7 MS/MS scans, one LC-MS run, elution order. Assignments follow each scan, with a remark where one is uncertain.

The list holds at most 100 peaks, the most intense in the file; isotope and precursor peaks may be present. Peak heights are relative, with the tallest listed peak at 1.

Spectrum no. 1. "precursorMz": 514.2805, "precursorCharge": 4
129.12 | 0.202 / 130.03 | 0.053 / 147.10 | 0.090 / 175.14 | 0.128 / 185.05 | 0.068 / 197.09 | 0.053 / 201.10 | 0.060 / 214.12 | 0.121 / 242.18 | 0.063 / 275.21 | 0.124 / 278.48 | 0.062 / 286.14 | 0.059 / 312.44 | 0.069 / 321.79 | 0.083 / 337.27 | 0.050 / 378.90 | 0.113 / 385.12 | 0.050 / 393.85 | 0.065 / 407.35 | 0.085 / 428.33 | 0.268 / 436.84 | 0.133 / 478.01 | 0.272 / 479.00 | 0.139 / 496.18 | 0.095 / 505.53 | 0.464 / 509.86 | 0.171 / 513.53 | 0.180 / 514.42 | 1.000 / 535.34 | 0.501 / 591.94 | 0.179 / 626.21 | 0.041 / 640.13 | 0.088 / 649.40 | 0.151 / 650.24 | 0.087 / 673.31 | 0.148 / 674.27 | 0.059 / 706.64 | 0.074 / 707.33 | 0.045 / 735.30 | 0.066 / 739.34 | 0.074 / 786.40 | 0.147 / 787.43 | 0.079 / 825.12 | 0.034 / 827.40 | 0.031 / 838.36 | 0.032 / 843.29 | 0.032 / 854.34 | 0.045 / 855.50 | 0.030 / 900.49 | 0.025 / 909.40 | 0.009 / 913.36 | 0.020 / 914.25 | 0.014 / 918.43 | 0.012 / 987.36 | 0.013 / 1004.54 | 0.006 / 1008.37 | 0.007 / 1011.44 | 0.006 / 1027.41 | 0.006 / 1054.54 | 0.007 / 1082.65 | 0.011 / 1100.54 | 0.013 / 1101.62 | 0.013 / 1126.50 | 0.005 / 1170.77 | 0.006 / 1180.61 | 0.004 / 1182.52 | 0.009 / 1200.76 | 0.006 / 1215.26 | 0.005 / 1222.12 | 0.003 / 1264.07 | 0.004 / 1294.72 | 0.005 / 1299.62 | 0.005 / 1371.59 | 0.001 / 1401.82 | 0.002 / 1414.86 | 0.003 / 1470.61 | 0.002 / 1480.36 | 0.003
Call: unidentified

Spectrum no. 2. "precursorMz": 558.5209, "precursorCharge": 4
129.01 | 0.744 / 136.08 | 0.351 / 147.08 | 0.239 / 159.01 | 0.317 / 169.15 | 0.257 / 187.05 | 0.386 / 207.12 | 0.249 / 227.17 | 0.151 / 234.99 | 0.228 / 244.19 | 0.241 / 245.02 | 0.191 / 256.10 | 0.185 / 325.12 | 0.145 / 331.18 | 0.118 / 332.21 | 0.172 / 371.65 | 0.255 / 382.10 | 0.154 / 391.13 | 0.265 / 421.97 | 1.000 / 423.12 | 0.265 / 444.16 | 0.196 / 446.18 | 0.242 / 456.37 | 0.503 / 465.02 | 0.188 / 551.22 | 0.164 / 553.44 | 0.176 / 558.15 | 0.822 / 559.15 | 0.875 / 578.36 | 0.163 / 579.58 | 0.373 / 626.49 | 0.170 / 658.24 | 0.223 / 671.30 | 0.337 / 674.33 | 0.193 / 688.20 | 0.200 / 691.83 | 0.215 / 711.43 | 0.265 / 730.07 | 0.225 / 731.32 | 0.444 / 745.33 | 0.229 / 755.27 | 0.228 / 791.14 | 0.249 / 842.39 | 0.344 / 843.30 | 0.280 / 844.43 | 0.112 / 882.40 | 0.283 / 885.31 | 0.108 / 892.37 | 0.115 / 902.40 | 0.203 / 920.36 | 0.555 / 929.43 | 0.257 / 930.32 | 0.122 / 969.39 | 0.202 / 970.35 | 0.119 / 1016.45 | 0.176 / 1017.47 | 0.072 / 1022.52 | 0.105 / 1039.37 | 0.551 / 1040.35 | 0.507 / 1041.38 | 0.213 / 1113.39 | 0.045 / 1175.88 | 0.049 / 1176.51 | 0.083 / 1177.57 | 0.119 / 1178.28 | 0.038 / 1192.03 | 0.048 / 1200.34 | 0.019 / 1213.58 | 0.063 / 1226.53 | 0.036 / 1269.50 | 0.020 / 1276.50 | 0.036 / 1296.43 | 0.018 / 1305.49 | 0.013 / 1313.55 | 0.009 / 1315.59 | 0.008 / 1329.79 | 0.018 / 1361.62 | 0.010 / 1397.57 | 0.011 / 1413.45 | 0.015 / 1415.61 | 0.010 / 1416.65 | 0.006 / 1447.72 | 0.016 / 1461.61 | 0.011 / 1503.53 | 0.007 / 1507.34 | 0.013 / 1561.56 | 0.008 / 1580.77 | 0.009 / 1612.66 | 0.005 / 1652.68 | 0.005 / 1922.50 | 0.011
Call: unknown

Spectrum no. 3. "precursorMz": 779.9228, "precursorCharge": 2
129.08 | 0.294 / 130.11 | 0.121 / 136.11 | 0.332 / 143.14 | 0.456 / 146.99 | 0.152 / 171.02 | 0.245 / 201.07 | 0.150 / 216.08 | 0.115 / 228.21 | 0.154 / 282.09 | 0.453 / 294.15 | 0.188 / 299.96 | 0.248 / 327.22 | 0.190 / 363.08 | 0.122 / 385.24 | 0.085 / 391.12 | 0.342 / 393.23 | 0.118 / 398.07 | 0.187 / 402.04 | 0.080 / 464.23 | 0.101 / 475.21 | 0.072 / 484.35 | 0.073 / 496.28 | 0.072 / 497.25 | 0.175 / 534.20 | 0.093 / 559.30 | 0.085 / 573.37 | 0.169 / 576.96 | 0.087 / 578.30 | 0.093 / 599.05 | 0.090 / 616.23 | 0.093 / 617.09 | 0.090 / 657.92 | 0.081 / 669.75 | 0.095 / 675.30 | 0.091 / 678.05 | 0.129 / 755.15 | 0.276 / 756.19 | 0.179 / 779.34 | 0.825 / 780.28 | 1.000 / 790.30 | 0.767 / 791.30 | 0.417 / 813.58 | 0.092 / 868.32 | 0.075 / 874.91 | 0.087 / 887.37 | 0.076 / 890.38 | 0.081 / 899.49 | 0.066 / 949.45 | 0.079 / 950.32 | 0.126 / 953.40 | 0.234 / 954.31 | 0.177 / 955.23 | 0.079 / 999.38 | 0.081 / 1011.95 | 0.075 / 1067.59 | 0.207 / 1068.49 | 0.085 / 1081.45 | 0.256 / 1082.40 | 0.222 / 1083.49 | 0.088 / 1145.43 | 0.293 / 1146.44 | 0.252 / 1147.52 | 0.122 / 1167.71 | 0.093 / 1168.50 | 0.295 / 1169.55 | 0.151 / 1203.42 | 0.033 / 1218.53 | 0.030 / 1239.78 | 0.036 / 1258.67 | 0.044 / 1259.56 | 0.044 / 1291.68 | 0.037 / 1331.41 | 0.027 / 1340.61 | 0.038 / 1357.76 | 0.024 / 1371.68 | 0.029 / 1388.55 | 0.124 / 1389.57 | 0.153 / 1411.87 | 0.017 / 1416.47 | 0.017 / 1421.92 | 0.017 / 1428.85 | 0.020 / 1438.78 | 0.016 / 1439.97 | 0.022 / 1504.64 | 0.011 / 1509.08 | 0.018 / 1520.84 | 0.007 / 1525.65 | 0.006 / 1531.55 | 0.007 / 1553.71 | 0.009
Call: no peptide assigned

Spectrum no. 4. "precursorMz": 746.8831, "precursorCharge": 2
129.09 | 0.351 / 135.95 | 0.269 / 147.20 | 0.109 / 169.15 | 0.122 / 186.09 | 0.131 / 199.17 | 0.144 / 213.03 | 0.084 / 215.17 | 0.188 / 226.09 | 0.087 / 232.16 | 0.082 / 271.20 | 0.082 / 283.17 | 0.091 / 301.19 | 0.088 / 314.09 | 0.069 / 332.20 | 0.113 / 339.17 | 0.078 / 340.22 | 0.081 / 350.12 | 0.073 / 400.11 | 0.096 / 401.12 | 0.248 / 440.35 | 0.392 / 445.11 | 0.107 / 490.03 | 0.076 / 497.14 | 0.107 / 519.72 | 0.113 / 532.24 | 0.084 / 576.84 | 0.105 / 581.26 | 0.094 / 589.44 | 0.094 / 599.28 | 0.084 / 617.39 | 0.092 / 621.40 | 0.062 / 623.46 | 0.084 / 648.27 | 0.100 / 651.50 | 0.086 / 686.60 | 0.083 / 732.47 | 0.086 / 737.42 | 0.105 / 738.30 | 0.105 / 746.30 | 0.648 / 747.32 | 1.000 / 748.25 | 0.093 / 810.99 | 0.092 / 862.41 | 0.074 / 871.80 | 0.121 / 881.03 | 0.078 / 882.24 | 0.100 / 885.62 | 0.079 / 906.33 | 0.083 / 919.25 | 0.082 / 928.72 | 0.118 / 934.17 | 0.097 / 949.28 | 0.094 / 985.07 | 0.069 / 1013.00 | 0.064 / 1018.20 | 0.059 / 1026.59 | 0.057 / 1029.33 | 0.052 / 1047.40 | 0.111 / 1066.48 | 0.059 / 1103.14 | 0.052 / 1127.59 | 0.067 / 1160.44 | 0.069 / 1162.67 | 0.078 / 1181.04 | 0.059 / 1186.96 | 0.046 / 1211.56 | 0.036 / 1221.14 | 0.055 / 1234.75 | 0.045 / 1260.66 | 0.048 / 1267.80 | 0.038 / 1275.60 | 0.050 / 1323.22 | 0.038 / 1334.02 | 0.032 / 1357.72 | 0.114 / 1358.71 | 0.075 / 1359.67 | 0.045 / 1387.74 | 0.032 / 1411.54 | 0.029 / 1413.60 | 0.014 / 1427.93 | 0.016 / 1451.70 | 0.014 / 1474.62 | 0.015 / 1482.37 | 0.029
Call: KPACFGAGLSAGGASAK, probability 0.70 / something unlisted, probability 0.30
Peak labels:
y1-H2O: 129.09
y1: 147.20
b2: 226.09
b4: 400.11
y6: 490.03
y8: 648.27
b8: 732.47
y15: 1267.80
b15: 1275.60

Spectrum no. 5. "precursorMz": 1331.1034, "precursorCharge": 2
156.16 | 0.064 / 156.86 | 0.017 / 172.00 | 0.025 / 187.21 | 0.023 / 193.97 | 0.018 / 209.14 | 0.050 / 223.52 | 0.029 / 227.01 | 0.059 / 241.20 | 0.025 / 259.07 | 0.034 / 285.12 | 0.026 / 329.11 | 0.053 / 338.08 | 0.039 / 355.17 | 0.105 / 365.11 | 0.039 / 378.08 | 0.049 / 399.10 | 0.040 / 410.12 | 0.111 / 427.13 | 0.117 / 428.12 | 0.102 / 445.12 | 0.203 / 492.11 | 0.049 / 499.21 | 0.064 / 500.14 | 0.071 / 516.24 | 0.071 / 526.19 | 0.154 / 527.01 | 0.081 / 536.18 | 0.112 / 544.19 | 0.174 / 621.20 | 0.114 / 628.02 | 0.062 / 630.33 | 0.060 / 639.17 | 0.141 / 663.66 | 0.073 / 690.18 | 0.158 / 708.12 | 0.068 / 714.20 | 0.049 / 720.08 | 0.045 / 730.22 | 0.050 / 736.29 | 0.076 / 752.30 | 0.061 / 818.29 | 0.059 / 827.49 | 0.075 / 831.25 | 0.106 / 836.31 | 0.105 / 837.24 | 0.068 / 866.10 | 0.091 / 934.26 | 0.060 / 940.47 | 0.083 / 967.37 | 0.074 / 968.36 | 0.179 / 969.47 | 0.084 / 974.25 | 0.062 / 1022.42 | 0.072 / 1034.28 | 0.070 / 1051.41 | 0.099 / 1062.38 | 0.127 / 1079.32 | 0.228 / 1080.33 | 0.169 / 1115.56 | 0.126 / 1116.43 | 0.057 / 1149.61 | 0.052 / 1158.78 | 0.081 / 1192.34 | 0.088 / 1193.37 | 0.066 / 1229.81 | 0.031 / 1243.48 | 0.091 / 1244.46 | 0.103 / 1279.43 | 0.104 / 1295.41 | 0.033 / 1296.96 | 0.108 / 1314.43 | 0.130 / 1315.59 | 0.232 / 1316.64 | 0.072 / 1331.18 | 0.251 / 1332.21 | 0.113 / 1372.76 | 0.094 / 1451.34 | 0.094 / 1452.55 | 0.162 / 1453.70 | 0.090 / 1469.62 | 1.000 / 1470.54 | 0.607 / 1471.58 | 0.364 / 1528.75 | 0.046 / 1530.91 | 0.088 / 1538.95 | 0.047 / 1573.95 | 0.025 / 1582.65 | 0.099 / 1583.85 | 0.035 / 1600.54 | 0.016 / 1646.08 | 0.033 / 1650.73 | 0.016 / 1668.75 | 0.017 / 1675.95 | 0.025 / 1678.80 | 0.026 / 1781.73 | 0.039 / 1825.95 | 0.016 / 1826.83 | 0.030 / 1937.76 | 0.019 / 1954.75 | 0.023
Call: LQSVSNTM[+15.9949]DSIQNM[+15.9949]SSWCIDNKK, probability 0.30 / something unlisted, probability 0.70
Peak labels:
b3: 329.11
b4-H2O: 410.12
y6: 720.08
b7: 730.22
b9-H2O: 974.25
a10: 1051.41
b10-NH3 or y9-H2O: 1062.38
b10: 1079.32
b11: 1192.34
b11 M+1: 1193.37
y12-NH3: 1452.55
y12-NH3 M+1: 1453.70
y12: 1469.62
y12 M+1: 1470.54
y13: 1582.65
y13 M+1: 1583.85
b15-H2O: 1650.73
b15: 1668.75

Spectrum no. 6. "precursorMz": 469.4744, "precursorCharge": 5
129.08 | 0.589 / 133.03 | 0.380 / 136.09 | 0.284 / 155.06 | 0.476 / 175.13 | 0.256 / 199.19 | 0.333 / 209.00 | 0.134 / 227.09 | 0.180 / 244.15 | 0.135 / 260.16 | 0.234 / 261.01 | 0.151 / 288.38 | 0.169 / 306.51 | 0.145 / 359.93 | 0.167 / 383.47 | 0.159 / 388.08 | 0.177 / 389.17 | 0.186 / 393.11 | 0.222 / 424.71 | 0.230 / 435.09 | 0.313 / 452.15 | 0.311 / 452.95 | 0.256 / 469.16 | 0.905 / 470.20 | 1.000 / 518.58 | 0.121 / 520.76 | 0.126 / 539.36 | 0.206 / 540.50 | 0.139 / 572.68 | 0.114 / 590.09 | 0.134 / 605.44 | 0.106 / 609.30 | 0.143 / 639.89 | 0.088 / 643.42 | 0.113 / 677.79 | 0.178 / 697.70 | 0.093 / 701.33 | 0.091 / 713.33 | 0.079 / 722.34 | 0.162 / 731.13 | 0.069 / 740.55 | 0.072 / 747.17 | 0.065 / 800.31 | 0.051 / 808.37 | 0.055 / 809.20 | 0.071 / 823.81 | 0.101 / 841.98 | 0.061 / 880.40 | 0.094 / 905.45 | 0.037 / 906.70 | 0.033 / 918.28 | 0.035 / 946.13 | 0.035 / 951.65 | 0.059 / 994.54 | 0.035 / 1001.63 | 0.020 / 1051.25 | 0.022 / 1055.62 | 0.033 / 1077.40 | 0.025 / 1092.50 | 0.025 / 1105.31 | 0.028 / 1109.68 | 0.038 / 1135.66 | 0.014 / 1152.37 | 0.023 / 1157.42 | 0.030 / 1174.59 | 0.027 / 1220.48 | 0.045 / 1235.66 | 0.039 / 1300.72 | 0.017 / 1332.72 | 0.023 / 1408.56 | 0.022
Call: unknown

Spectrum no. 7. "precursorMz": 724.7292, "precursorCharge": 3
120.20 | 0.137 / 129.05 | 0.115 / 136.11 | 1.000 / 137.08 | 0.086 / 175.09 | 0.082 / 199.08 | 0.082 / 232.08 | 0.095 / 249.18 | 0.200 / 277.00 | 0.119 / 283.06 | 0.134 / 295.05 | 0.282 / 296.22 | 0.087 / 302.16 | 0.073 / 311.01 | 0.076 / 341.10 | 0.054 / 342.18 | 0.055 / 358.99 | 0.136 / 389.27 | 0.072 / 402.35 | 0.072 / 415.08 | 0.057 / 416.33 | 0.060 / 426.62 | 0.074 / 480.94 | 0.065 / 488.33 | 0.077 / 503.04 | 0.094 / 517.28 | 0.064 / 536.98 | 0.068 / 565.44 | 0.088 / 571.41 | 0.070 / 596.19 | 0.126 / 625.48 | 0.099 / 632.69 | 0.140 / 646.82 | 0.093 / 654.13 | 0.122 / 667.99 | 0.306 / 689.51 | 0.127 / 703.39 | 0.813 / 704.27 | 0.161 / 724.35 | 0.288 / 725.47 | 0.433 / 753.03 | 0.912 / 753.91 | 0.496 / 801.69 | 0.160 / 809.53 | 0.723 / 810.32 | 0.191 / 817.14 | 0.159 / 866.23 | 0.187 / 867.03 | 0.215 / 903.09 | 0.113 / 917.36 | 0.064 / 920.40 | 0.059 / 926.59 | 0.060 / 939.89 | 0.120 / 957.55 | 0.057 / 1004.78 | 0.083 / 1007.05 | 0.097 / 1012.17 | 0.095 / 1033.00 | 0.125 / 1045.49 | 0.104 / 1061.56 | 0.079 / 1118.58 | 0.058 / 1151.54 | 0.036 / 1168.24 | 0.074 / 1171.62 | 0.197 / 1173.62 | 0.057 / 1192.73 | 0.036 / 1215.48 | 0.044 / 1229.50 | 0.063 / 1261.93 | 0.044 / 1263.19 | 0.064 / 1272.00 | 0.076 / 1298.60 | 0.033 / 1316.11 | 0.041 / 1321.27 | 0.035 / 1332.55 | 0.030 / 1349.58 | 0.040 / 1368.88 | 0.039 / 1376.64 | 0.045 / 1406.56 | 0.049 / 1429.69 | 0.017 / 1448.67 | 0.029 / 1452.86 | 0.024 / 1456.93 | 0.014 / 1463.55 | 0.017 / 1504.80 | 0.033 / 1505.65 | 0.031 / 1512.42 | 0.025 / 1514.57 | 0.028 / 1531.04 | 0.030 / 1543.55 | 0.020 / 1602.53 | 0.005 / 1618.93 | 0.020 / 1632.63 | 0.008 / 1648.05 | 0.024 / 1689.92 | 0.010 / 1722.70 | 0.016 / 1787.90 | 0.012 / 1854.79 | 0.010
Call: KFNSASREITEAAVLLFYL, probability 0.90
Modifications: none
Calculated mass: 2171.1627 Da
Mass error: +1.4 ppm
Cleavages seen: 9 of 18
Residues whose order the peaks leave open: K1-E8, T10-E11, Y18-L19
Peak labels:
immonium F: 120.20
immonium Y: 136.11
y2: 295.05
b9^2+: 517.28
b11^2+: 632.69
b12^2+: 667.99
b13^2+: 703.39
b14^2+: 753.03
b15^2+: 809.53
b16^2+: 866.23
b8: 920.40
b17^2+ or y17-H2O^2+: 939.89
b18-H2O^2+: 1012.17
b14: 1504.80
b14 M+1: 1505.65

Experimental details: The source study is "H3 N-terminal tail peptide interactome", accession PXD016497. organism=Xenopus laevis. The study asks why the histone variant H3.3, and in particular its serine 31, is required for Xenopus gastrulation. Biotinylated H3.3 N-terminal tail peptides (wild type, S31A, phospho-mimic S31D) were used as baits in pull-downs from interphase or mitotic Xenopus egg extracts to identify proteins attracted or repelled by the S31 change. Sample conditions: material: egg extract; extract: biotinylated H3.3 N-terminal tail peptide pull-down, streptavidin beads. The peptides come from proteins digested with trypsin. Precursors were fragmented using HCD; instrument: Orbitrap Fusion. Expect fragment mass errors of up to 0.5 m/z.